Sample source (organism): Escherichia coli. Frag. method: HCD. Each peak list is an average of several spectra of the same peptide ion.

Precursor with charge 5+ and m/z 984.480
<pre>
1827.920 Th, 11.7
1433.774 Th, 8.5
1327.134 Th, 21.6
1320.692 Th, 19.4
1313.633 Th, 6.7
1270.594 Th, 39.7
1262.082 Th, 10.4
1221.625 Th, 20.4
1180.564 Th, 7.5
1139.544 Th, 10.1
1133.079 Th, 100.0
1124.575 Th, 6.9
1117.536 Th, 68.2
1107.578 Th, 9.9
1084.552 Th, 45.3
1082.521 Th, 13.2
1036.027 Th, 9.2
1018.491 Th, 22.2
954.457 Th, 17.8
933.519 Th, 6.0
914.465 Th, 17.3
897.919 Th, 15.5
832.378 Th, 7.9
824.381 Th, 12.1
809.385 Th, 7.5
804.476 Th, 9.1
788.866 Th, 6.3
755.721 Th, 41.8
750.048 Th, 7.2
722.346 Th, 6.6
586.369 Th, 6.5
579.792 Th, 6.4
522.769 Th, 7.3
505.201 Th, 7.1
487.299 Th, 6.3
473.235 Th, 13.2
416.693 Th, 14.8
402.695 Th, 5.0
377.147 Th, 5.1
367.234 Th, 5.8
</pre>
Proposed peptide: APVVAFDHLDDMHQAFLQQN(deam)FDLPPGSVPC(cam)HIVNSSEAFVQLAR
Assignment confidence: highly likely, 90%
Monoisotopic mass: 4917.3643 Da
Bond coverage: 21 of 43
Protein: HTH-type transcriptional regulator ArgP (argP, P0A8S1)
Position in protein: 189-232
Taxon: Escherichia coli
Order not shown by the fragments: A1-V4, A5-D11, M12-Q14, N20-F21, D22-L23, G26-V28, P29-H31, A38-F39, Q41-R44
Labelled peaks: 487.299 is y4, 586.369 is y5 +V, 804.476 is y7 +AF, 933.519 is y8 +E, 1107.578 is y10 +SS, 1221.625 is y11 +N, 1320.692 is y12 +V, 1433.774 is y13 +I, 1827.920 is y16 +PC(cam)H, 914.465 is y16^2, 1036.027 is y19^2 +GSV, 1084.552 is y20^2 +P, 1133.079 is y21^2 +P, 755.721 is y21^3, 367.234 is b4, 1180.564 is b11, 788.866 is b14^2 +MHQ, 824.381 is b15^2 +A, 897.919 is b16^2 +F, 954.457 is b17^2 +L, 1018.491 is b18^2 +Q, 1082.521 is b19^2 +Q, 809.385 is b21^3 +N(deam)F, 1124.575 is y21-NH3^2, 1262.082 is b22-H2O^2, 473.235 is internal FDLP